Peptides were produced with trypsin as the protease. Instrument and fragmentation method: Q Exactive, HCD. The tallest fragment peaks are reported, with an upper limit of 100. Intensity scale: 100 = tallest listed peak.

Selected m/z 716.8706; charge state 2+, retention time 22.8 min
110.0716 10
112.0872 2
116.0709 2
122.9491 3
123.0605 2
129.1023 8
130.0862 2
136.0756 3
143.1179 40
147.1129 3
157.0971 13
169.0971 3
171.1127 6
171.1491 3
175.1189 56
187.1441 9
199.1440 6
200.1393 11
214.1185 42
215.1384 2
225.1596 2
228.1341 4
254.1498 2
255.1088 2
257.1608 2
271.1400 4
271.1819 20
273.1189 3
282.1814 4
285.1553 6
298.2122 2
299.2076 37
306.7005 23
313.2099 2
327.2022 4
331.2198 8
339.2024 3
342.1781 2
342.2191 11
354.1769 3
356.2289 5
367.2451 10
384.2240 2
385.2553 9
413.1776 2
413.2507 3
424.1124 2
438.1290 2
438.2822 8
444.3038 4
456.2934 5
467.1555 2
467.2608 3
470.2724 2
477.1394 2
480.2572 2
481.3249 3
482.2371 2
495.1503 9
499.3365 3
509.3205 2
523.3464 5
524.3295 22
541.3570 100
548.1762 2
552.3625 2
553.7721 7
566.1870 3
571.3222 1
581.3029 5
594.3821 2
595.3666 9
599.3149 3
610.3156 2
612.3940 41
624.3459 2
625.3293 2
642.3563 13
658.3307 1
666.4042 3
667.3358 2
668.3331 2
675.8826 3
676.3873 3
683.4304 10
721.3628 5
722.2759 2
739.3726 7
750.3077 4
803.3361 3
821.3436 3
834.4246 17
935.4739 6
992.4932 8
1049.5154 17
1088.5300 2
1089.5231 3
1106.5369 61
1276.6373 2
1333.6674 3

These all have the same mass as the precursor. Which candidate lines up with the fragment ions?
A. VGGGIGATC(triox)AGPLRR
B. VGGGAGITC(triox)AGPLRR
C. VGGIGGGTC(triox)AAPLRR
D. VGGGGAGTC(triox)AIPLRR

C = VGGIGGGTC(triox)AAPLRR. b and y ions that find a matching peak: 14 for A, 12 for B, 23 for C and 11 for D.

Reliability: 90%
Labelled peaks:
immonium R-NH3 112.09
a2 129.10
internal GI-CO 143.12
b2 157.10
internal AP 169.10
internal GI 171.11
y1 175.12
b3 214.12
internal GGI 228.13
internal GGGT 273.12
internal APL 282.18
internal GGIG 285.16
a4 299.21
y2-H2O 313.21
b4 327.20
y2 331.22
a5 356.23
internal PLR 367.25
b5 384.22
internal APLR 438.28
y3 444.30
b7-H2O 480.26
y4-H2O 523.35
y4-NH3 524.33
y4 541.36
y11^2 553.77
a8 571.32
b8-H2O 581.30
y5-NH3 595.37
b8 599.31
y12^2 610.32
y5 612.39
y14-H2O^2 658.33
y6-NH3 666.40
y14^2 667.34
y6 683.43
b9 750.31
b10-H2O 803.34
b10 821.34
y7 834.42
y8 935.47
y9 992.49
y10 1049.52
y11-H2O 1088.53
y11 1106.54
y13 1276.64
y14 1333.67